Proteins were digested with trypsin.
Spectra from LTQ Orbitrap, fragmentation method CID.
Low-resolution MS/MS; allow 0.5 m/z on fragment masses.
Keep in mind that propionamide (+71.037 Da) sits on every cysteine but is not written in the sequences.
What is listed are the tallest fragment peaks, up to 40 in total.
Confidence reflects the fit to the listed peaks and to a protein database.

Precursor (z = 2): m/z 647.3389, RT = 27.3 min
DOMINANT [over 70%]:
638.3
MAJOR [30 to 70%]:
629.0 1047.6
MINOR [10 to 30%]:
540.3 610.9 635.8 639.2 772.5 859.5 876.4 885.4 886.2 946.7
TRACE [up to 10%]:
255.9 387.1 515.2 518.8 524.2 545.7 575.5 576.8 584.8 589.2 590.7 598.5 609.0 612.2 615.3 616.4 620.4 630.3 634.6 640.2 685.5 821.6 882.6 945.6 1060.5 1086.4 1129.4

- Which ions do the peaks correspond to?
    598.5 y6+
  685.5 y7+ +S
  772.5 y8+ +S
  859.5 y9+ +S
  946.7 y10+ +S
  1047.6 y11+ +T
  524.2 y11++
  945.6 b10-H2O+
  1129.4 b12-H2O+
  638.3 precursor-H2O++

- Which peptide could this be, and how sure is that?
  VM(ox)TSSSSPGIALK [99%]

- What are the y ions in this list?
  y6, y7, y8, y9, y10 and y11.